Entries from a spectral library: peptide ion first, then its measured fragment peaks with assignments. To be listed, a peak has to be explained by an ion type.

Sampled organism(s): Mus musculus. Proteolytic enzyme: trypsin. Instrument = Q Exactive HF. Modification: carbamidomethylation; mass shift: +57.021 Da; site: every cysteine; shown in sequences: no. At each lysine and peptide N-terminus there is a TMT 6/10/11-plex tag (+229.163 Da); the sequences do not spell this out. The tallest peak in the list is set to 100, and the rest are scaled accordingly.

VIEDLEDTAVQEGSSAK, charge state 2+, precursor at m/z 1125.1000
[230.1705, 100] intact tag
[243.1344, 2] internal-IE
[245.0774, 2] internal-ED
[258.1089, 1] internal-QE
[301.2440, 34] a1
[329.2388, 60] b1
[358.1614, 6] internal-IED
[376.2762, 30] y1
[414.3282, 6] a2
[442.3233, 24] b2
[447.3135, 17] y2
[534.3455, 16] y3
[543.3713, 5] a3
[571.3663, 19] b3
[621.3780, 11] y4
[660.3911, 2] y5-H2O
[678.3996, 31] y5
[686.3935, 72] b4
[771.4846, 3] a5
[789.4326, 4] y6-H2O
[799.4779, 14] b5
[807.4423, 16] y6
[917.4937, 4] y7-H2O
[918.4770, 9] y7-NH3
[928.5211, 14] b6
[935.5016, 16] y7
[1034.5702, 10] y8
[1043.5474, 30] b7
[1105.6057, 6] y9
[1116.0950, 2] precursor-H2O 2+
[1116.6025, 4] a8
[1144.5953, 12] b8
[1187.6348, 2] a9
[1197.6233, 8] b9-H2O
[1206.6548, 9] y10
[1215.6332, 12] b9
[1314.7009, 6] b10
[1321.6804, 5] y11
[1442.7612, 2] b11
[1450.7201, 3] y12
[1563.8105, 4] y13
[1678.8291, 2] y14
Estimated confidence: 0.99

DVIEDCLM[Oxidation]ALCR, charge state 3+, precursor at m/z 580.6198
[102.0556, 19] immonium E
[112.0874, 6] immonium R-NH3
[133.0434, 40] immonium C(cam)
[158.0928, 8] y1-NH3
[175.1193, 34] y1
[227.0667, 12] internal-ED-H2O
[230.1706, 40] intact tag
[245.0768, 4] internal-ED
[246.1274, 8] internal-CL-CO
[274.1226, 6] internal-CL
[318.1235, 27] y2-NH3
[335.1498, 21] y2
[345.1975, 57] b1
[416.2712, 29] a2
[431.2089, 7] y3-NH3
[444.2664, 100] b2
[448.2344, 23] y3
[519.2720, 54] y4
[529.3563, 11] a3
[557.3508, 78] b3
[602.3092, 68] y5-CH4SO
[658.3979, 7] a4
[666.3077, 18] y5
[686.3936, 43] b4
[715.3946, 25] y6-CH4SO
[779.3928, 4] y6
[783.4077, 5] b5-H2O
[801.4213, 64] b5
[875.4258, 10] y7-CH4SO
[933.4568, 13] a6
[961.4501, 17] b6
[990.4501, 4] y8-CH4SO
Estimated confidence: 0.99

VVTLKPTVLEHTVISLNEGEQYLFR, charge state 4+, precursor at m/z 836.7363
[102.0555, 4] immonium E
[110.0718, 77] immonium H
[120.0813, 8] immonium F
[173.1288, 7] internal-VT-CO
[175.1192, 11] y1
[201.1237, 5] internal-VT
[221.1038, 12] internal-HT-H2O
[230.1707, 19] intact tag
[239.1140, 7] internal-HT
[249.0988, 3] internal-EH-H2O
[267.1091, 7] internal-EH
[301.2438, 6] a1
[305.1610, 4] y2-NH3
[322.1874, 4] y2
[329.2390, 11] b1
[428.3080, 7] b2
[435.2721, 3] y3
[500.3529, 40] b5 2+
[529.3562, 5] b3
[559.3564, 23] b11 3+
[590.3981, 6] b7-H2O 2+
[593.0388, 15] b12 3+
[598.3356, 5] y4
[599.4031, 23] b7 2+
[639.9319, 3] b8-H2O 2+
[642.4390, 4] b4
[648.9379, 42] b8 2+
[705.4800, 44] b9 2+
[726.3953, 10] y5
[770.0015, 100] b10 2+
[838.5295, 6] b11 2+
[912.4592, 22] y7
[999.6984, 4] b5
[1041.5039, 9] y8
[1138.5188, 5] y9-NH3
[1155.5454, 17] y9
[1268.6305, 9] y10
[1338.6403, 3] y11-NH3
[1355.6624, 24] y11
[1468.7458, 14] y12
[1567.8173, 4] y13
Estimated confidence: 0.99

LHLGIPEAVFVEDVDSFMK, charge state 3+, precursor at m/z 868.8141
[102.0556, 8] immonium E
[120.0813, 16] immonium F
[199.1077, 4] internal-PE-CO
[201.0874, 15] internal-EA
[217.0823, 11] internal-ED-CO
[219.1493, 7] internal-VF-CO
[227.1030, 16] internal-PE
[230.1707, 42] intact tag
[245.0769, 5] internal-ED
[247.1444, 5] internal-VF
[298.1403, 30] internal-PEA
[325.7138, 8] b4 2+
[343.2556, 6] b1
[376.2762, 57] y1
[382.2562, 8] b5 2+
[480.3138, 11] b2
[495.3040, 16] b7 2+
[507.3174, 13] y2
[530.8226, 22] b8 2+
[580.3562, 5] b9 2+
[593.3980, 8] b3
[650.4199, 30] b4
[654.3873, 7] y3
[735.5095, 11] a5
[741.4180, 13] y4
[763.5046, 47] b5
[856.4454, 11] y5
[864.4320, 100] y13-NH3 2+
[955.5121, 4] y6
Estimated confidence: 0.99

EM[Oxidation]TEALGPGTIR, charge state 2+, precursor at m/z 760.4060
[112.0876, 5] immonium R-NH3
[158.0927, 8] y1-NH3
[175.1193, 42] y1
[212.1031, 6] internal-GPG
[230.1705, 80] intact tag
[238.1189, 7] internal-PGT-H2O
[256.1297, 8] internal-PGT
[271.1773, 6] y2-NH3
[288.2040, 10] y2
[331.2182, 54] a1
[359.2132, 28] b1
[442.2498, 8] b2-CH4SO
[526.2990, 11] y5-NH3
[543.3299, 6] y5
[583.3210, 18] y6-NH3
[600.3480, 14] y6
[672.3416, 30] b4-CH4SO
[713.4315, 7] y7
[728.4055, 100] precursor-CH4SO 2+
[743.3790, 38] b5-CH4SO
[784.4699, 25] y8
[807.3755, 8] b5
[856.4685, 23] b6-CH4SO
[977.4842, 6] b7
[1014.5614, 16] y10
[1097.5964, 26] y11-CH4SO
Estimated confidence: 0.99